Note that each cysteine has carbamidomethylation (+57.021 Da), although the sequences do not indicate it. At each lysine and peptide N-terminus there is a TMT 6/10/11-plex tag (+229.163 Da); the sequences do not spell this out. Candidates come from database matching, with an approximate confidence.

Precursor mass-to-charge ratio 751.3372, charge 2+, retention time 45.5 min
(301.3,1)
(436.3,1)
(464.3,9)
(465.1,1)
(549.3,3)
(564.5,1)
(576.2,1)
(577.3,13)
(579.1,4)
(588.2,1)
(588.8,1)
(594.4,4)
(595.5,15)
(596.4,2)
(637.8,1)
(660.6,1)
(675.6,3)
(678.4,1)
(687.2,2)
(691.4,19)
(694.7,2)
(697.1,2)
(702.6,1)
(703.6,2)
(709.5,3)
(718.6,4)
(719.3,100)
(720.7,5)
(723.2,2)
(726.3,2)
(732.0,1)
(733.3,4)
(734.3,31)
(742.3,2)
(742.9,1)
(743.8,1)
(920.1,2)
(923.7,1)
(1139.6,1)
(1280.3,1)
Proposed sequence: M(+15.99)MAAECAESTR
Match probability: 70%
Alternatives: MM(+15.99)AAECAESTR 20%
The doubt is over which residue is modified.
Species: Paratrimastix pyriformis
Fragment ions (top candidate):
(301.3,1) (unassigned)
(436.3,1) (unassigned)
(464.3,9) (unassigned)
(465.1,1) (unassigned)
(549.3,3) (unassigned)
(564.5,1) (unassigned)
(576.2,1) (unassigned)
(577.3,13) (unassigned)
(579.1,4) (b3)
(588.2,1) (unassigned)
(588.8,1) (unassigned)
(594.4,4) (unassigned)
(595.5,15) (unassigned)
(596.4,2) (unassigned)
(637.8,1) (unassigned)
(660.6,1) (unassigned)
(675.6,3) (unassigned)
(678.4,1) (unassigned)
(687.2,2) (unassigned)
(691.4,19) (unassigned)
(694.7,2) (unassigned)
(697.1,2) (unassigned)
(702.6,1) (unassigned)
(703.6,2) (unassigned)
(709.5,3) (unassigned)
(718.6,4) (unassigned)
(719.3,100) (unassigned)
(720.7,5) (unassigned)
(723.2,2) (unassigned)
(726.3,2) (unassigned)
(732.0,1) (unassigned)
(733.3,4) (unassigned)
(734.3,31) (unassigned)
(742.3,2) (unassigned)
(742.9,1) (unassigned)
(743.8,1) (unassigned)
(920.1,2) (unassigned)
(923.7,1) (unassigned)
(1139.6,1) (unassigned)
(1280.3,1) (unassigned)

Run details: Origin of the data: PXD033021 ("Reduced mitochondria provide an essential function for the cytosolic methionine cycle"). The sample was taken from Paratrimastix pyriformis. The study maps the subcellular proteome of the free-living anaerobic flagellate Paratrimastix pyriformis, which has reduced mitochondria, using LOPIT. Differential centrifugation fractions were TMT-labelled, pooled into one multiplex and split into high-pH reversed-phase fractions, to assign proteins to organelles including those of one-carbon folate metabolism. Sample conditions: material: cells; tmt channels: differential centrifugation subcellular fractions (LOPIT). The peptides result from digestion with trypsin. MS instrument: Orbitrap Fusion | fragmentation: CID. Fragment m/z values are accurate only to about 0.5.